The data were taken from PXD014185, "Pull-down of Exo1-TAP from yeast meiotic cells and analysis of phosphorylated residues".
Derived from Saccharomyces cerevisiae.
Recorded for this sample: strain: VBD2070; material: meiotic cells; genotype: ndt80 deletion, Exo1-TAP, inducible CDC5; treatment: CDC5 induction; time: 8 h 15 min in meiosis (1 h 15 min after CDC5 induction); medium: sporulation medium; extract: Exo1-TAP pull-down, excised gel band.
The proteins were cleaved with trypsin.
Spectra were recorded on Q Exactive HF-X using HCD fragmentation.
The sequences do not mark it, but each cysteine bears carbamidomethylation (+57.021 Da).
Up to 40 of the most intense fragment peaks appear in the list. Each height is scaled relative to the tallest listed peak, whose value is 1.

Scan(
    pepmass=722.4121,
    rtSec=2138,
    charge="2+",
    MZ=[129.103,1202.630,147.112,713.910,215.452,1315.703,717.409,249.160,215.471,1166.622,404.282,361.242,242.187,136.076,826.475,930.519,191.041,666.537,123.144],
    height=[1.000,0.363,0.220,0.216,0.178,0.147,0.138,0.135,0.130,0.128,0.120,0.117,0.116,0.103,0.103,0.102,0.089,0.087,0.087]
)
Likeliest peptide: KLSNANVVQETLK - confident
Elemental formula: C62H110N18O21
Theoretical neutral mass: 1442.8093 Da
Precursor mass error: +0.2 ppm
Matched intensity: 68%
Backbone bonds with an ion: 7 of 12
Source protein: Exodeoxyribonuclease 1 (EXO1, P39875)
Taxon: Saccharomyces cerevisiae
Order not fixed by the main ion series: S3-A5, N6-V7, Q9-E10, T11-L12
Fragment annotation: y1 (147.112); y3 (361.242); y6 (717.409); y8 (930.519); y11 (1202.630); y12 (1315.703); b2 (242.187); b8 (826.475); y1-18 (129.103); b11-18 (1166.622)